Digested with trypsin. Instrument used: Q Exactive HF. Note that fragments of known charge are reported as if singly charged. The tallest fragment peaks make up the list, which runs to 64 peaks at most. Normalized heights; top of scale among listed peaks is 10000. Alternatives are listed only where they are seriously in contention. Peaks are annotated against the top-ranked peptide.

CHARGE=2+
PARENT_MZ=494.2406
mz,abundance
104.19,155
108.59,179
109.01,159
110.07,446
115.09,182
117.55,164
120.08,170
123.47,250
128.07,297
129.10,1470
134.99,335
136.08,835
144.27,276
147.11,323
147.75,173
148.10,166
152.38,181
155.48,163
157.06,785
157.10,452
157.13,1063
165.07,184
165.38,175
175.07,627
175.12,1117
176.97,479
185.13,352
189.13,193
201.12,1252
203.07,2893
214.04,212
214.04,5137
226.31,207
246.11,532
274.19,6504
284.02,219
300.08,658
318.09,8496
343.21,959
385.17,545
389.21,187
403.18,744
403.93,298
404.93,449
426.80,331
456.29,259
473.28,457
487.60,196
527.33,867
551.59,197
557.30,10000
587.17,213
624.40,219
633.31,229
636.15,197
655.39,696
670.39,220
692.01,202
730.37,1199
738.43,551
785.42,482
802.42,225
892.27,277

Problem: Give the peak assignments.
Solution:
175.07: a2
175.12: y1
203.07: b2
274.19: y2
300.08: b3-H2O
318.09: b3
389.21: y3
557.30: y5
670.39: y6
785.42: y7

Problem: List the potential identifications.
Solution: SDDIPADVR, 99%

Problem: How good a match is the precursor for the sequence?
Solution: We calculate m/z 494.2407, so the error is -0.2 ppm.